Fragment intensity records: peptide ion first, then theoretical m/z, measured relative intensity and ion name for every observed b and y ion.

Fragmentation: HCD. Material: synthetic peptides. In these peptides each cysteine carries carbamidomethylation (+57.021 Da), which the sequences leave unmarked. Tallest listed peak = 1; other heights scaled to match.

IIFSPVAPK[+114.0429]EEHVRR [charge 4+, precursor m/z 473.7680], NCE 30
* mz: 582.815, int: 1.00 [y8^2+]
* mz: 618.334, int: 0.98 [y9^2+]
* mz: 716.394, int: 0.94 [y11^2+]
* mz: 477.932, int: 0.55 [y11^3+]
* mz: 388.879, int: 0.37 [y8^3+]
* mz: 759.910, int: 0.36 [y12^2+]
* mz: 667.868, int: 0.32 [y10^2+]
* mz: 227.175, int: 0.13 [b2]
* mz: 175.119, int: 0.09 [y1]
* mz: 833.445, int: 0.08 [y13^2+]
* mz: 412.558, int: 0.07 [y9^3+]
* mz: 461.276, int: 0.07 [b4]
* mz: 506.943, int: 0.06 [y12^3+]
* mz: 413.220, int: 0.05 [y6^2+]
* mz: 558.329, int: 0.05 [b5]
* mz: 534.289, int: 0.04 [y7^2+]
* mz: 348.699, int: 0.02 [y5^2+]
* mz: 374.244, int: 0.02 [b3]
* mz: 567.347, int: 0.02 [y4]
* mz: 657.397, int: 0.02 [b6]
* mz: 696.390, int: 0.02 [y5]

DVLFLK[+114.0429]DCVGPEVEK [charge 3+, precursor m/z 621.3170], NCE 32
* mz: 658.341, int: 1.00 [y6]
* mz: 215.103, int: 0.65 [b2]
* mz: 1032.467, int: 0.65 [y9]
* mz: 637.806, int: 0.37 [y10^2+]
* mz: 694.348, int: 0.36 [y11^2+]
* mz: 328.187, int: 0.30 [b3]
* mz: 601.319, int: 0.30 [y5]
* mz: 917.440, int: 0.25 [y8]
* mz: 757.409, int: 0.23 [y7]
* mz: 1274.604, int: 0.22 [y10]
* mz: 767.882, int: 0.20 [y12^2+]
* mz: 276.155, int: 0.18 [y2]
* mz: 375.224, int: 0.15 [y3]
* mz: 147.113, int: 0.13 [y1]
* mz: 824.424, int: 0.12 [y13^2+]
* mz: 475.255, int: 0.10 [b4]
* mz: 301.163, int: 0.06 [y5^2+]
* mz: 1387.689, int: 0.06 [y11]
* mz: 329.674, int: 0.04 [y6^2+]

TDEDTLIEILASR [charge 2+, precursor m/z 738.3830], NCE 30
* mz: 801.483, int: 1.00 [y7]
* mz: 688.399, int: 0.90 [y6]
* mz: 217.082, int: 0.54 [b2]
* mz: 914.567, int: 0.42 [y8]
* mz: 559.356, int: 0.33 [y5]
* mz: 446.272, int: 0.31 [y4]
* mz: 346.124, int: 0.30 [b3]
* mz: 1015.615, int: 0.28 [y9]
* mz: 461.151, int: 0.27 [b4]
* mz: 1130.642, int: 0.27 [y10]
* mz: 333.188, int: 0.26 [y3]
* mz: 1259.684, int: 0.16 [y11]
* mz: 562.199, int: 0.15 [b5]
* mz: 675.283, int: 0.15 [b6]
* mz: 262.151, int: 0.13 [y2]
* mz: 788.367, int: 0.05 [b7]
* mz: 917.410, int: 0.05 [b8]
* mz: 175.119, int: 0.04 [y1]

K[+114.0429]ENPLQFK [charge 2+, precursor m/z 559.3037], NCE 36
* mz: 632.377, int: 1.00 [y5]
* mz: 294.181, int: 0.73 [y2]
* mz: 746.420, int: 0.73 [y6]
* mz: 147.113, int: 0.59 [y1]
* mz: 875.462, int: 0.38 [y7]
* mz: 486.231, int: 0.37 [b3]
* mz: 422.240, int: 0.31 [y3]
* mz: 372.188, int: 0.26 [b2]
* mz: 696.367, int: 0.17 [b5]
* mz: 535.324, int: 0.16 [y4]
* mz: 583.283, int: 0.15 [b4]
* mz: 824.426, int: 0.09 [b6]

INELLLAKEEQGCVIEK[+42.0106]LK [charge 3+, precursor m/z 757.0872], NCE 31
* mz: 357.177, int: 1.00 [b3]
* mz: 228.134, int: 0.60 [b2]
* mz: 843.958, int: 0.58 [y14^2+]
* mz: 900.500, int: 0.57 [y15^2+]
* mz: 787.416, int: 0.50 [y13^2+]
* mz: 988.550, int: 0.43 [y8]
* mz: 672.429, int: 0.42 [y5]
* mz: 751.898, int: 0.41 [y12^2+]
* mz: 470.261, int: 0.38 [b4]
* mz: 559.345, int: 0.35 [y4]
* mz: 430.302, int: 0.29 [y3]
* mz: 1374.693, int: 0.29 [y11]
* mz: 1021.564, int: 0.27 [y17^2+]
* mz: 771.497, int: 0.26 [y6]
* mz: 957.042, int: 0.23 [y16^2+]
* mz: 1245.651, int: 0.22 [y10]
* mz: 1078.585, int: 0.20 [y18^2+]
* mz: 260.197, int: 0.16 [y2]
* mz: 1116.608, int: 0.16 [y9]
* mz: 583.345, int: 0.14 [b5]
* mz: 147.113, int: 0.13 [y1]
* mz: 931.528, int: 0.12 [y7]
* mz: 1502.788, int: 0.08 [y12]
* mz: 1573.825, int: 0.08 [y13]
* mz: 799.416, int: 0.04 [b14^2+]
* mz: 1153.646, int: 0.04 [b10]
* mz: 696.429, int: 0.03 [b6]
* mz: 1024.604, int: 0.03 [b9]
* mz: 767.466, int: 0.02 [b7]
* mz: 1338.726, int: 0.02 [b12]
* mz: 1686.909, int: 0.02 [y14]
* mz: 336.718, int: 0.01 [y5^2+]
* mz: 466.268, int: 0.01 [y7^2+]
* mz: 669.867, int: 0.01 [b12^2+]
* mz: 1281.705, int: 0.01 [b11]

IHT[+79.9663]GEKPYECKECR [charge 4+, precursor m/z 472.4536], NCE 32
* mz: 571.242, int: 1.00 [y8^2+]
* mz: 251.150, int: 0.67 [b2]
* mz: 464.192, int: 0.60 [y3]
* mz: 522.716, int: 0.45 [y7^2+]
* mz: 335.150, int: 0.41 [y2]
* mz: 752.318, int: 0.41 [y5]
* mz: 881.360, int: 0.41 [y6]
* mz: 381.164, int: 0.37 [y8^3+]
* mz: 376.663, int: 0.33 [y5^2+]
* mz: 591.908, int: 0.29 [y13^3+]
* mz: 592.287, int: 0.26 [y4]
* mz: 1044.424, int: 0.23 [y7]
* mz: 1141.476, int: 0.22 [y8]
* mz: 635.289, int: 0.19 [y9^2+]
* mz: 175.119, int: 0.13 [y1]
* mz: 728.321, int: 0.10 [y11^2+]
* mz: 441.184, int: 0.08 [y6^2+]
* mz: 618.228, int: 0.08 [b5]
* mz: 336.151, int: 0.07 [b8^3+]
* mz: 296.647, int: 0.05 [y4^2+]
* mz: 379.165, int: 0.03 [b9^3+]
* mz: 485.883, int: 0.03 [y11^3+]

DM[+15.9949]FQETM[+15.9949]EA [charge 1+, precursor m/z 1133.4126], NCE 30
* mz: 263.070, int: 1.00 [b2]
* mz: 410.138, int: 0.42 [b3]
* mz: 538.197, int: 0.32 [b4]
* mz: 667.239, int: 0.30 [b5]
* mz: 366.133, int: 0.22 [y3]
* mz: 467.181, int: 0.22 [y4]
* mz: 768.287, int: 0.16 [b6]
* mz: 724.282, int: 0.07 [y6]
* mz: 871.350, int: 0.05 [y7]
* mz: 596.223, int: 0.04 [y5]
* mz: 915.322, int: 0.03 [b7]
* mz: 219.098, int: 0.02 [y2]

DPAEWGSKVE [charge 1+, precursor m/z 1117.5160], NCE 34
* mz: 413.167, int: 1.00 [b4]
* mz: 1002.489, int: 0.43 [y9]
* mz: 284.124, int: 0.41 [b3]
* mz: 705.357, int: 0.39 [y6]
* mz: 599.246, int: 0.34 [b5]
* mz: 656.267, int: 0.31 [b6]
* mz: 519.277, int: 0.30 [y5]
* mz: 375.224, int: 0.23 [y3]
* mz: 970.463, int: 0.22 [b9]
* mz: 743.299, int: 0.19 [b7]
* mz: 213.087, int: 0.18 [b2]
* mz: 462.256, int: 0.15 [y4]
* mz: 871.394, int: 0.12 [b8]
* mz: 834.399, int: 0.10 [y7]
* mz: 905.436, int: 0.05 [y8]
* mz: 247.129, int: 0.04 [y2]
* mz: 148.060, int: 0.01 [y1]

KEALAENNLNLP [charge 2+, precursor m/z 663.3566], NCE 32
* mz: 116.071, int: 1.00 [y1]
* mz: 1097.559, int: 0.28 [b10]
* mz: 870.432, int: 0.25 [b8]
* mz: 229.155, int: 0.20 [y2]
* mz: 605.825, int: 0.19 [b11^2+]
* mz: 435.719, int: 0.15 [b8^2+]
* mz: 983.516, int: 0.12 [b9]
* mz: 513.303, int: 0.10 [b5]
* mz: 642.346, int: 0.10 [b6]
* mz: 442.266, int: 0.09 [b4]
* mz: 1210.643, int: 0.09 [b11]
* mz: 492.261, int: 0.08 [b9^2+]
* mz: 329.182, int: 0.06 [b3]
* mz: 549.283, int: 0.06 [b10^2+]
* mz: 756.389, int: 0.06 [b7]
* mz: 258.145, int: 0.04 [b2]

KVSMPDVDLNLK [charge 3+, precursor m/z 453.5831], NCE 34
* mz: 602.351, int: 1.00 [y5]
* mz: 658.323, int: 0.90 [b6]
* mz: 446.243, int: 0.72 [b4]
* mz: 487.324, int: 0.47 [y4]
* mz: 701.419, int: 0.37 [y6]
* mz: 260.197, int: 0.32 [y2]
* mz: 374.240, int: 0.32 [y3]
* mz: 147.113, int: 0.29 [y1]
* mz: 816.446, int: 0.27 [y7]
* mz: 315.203, int: 0.16 [b3]
* mz: 228.171, int: 0.13 [b2]
* mz: 913.499, int: 0.11 [y8]
* mz: 457.253, int: 0.10 [y8^2+]
* mz: 244.166, int: 0.03 [y4^2+]
* mz: 872.418, int: 0.03 [b8]

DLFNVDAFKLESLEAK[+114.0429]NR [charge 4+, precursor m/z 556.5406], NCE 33
* mz: 602.337, int: 1.00 [y4]
* mz: 731.379, int: 0.92 [y5]
* mz: 817.928, int: 0.88 [y13^2+]
* mz: 229.118, int: 0.59 [b2]
* mz: 867.463, int: 0.53 [y14^2+]
* mz: 931.496, int: 0.42 [y7]
* mz: 531.300, int: 0.41 [y3]
* mz: 1060.538, int: 0.38 [y8]
* mz: 1173.622, int: 0.36 [y9]
* mz: 651.362, int: 0.31 [y10^2+]
* mz: 760.415, int: 0.30 [y12^2+]
* mz: 289.162, int: 0.28 [y2]
* mz: 924.484, int: 0.22 [y15^2+]
* mz: 724.896, int: 0.20 [y11^2+]
* mz: 844.464, int: 0.19 [y6]
* mz: 175.119, int: 0.11 [y1]
* mz: 301.672, int: 0.10 [y4^2+]
* mz: 376.187, int: 0.06 [b3]
* mz: 578.644, int: 0.05 [y14^3+]
* mz: 1301.717, int: 0.05 [y10]
* mz: 422.735, int: 0.04 [y6^2+]
* mz: 466.251, int: 0.04 [y7^2+]
* mz: 490.230, int: 0.04 [b4]
* mz: 587.315, int: 0.04 [y9^2+]
* mz: 266.154, int: 0.03 [y3^2+]
* mz: 366.193, int: 0.02 [y5^2+]
* mz: 530.773, int: 0.02 [y8^2+]
* mz: 703.376, int: 0.02 [y17^3+]
* mz: 775.362, int: 0.02 [b7]
* mz: 582.308, int: 0.01 [b10^2+]
* mz: 616.659, int: 0.01 [y15^3+]
* mz: 811.409, int: 0.01 [b14^2+]

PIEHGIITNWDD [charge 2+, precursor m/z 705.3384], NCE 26
* mz: 760.435, int: 1.00 [b7]
* mz: 975.526, int: 0.90 [b9]
* mz: 638.820, int: 0.81 [b11^2+]
* mz: 647.351, int: 0.71 [b6]
* mz: 435.151, int: 0.44 [y3]
* mz: 249.072, int: 0.33 [y2]
* mz: 488.267, int: 0.28 [b9^2+]
* mz: 650.242, int: 0.28 [y5]
* mz: 581.306, int: 0.24 [b10^2+]
* mz: 861.483, int: 0.21 [b8]
* mz: 1161.605, int: 0.19 [b10]
* mz: 477.246, int: 0.14 [b4]
* mz: 534.267, int: 0.14 [b5]
* mz: 549.194, int: 0.12 [y4]
* mz: 763.326, int: 0.11 [y6]
* mz: 340.187, int: 0.10 [b3]
* mz: 211.144, int: 0.09 [b2]

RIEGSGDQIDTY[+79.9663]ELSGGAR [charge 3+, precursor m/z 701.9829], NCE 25
* mz: 843.396, int: 1.00 [b8]
* mz: 1148.462, int: 0.80 [y10]
* mz: 956.480, int: 0.69 [b9]
* mz: 447.231, int: 0.60 [y5]
* mz: 517.221, int: 0.45 [y9^2+]
* mz: 360.199, int: 0.43 [y4]
* mz: 932.387, int: 0.36 [y8]
* mz: 1033.435, int: 0.36 [y9]
* mz: 1071.506, int: 0.34 [b10]
* mz: 574.735, int: 0.33 [y10^2+]
* mz: 689.358, int: 0.32 [y7]
* mz: 560.315, int: 0.28 [y6]
* mz: 715.337, int: 0.28 [b7]
* mz: 422.201, int: 0.16 [b8^2+]
* mz: 543.289, int: 0.13 [b5]
* mz: 772.817, int: 0.12 [b13^2+]
* mz: 600.310, int: 0.11 [b6]
* mz: 358.172, int: 0.09 [b7^2+]
* mz: 399.235, int: 0.09 [b3]
* mz: 586.781, int: 0.09 [b11^2+]
* mz: 631.277, int: 0.09 [y11^2+]
* mz: 175.119, int: 0.08 [y1]
* mz: 1172.554, int: 0.07 [b11]
* mz: 270.192, int: 0.05 [b2]
* mz: 303.178, int: 0.05 [y3]
* mz: 478.743, int: 0.04 [b9^2+]
* mz: 536.257, int: 0.04 [b10^2+]
* mz: 708.296, int: 0.04 [b12^2+]
* mz: 1261.546, int: 0.04 [y11]
* mz: 246.156, int: 0.03 [y2]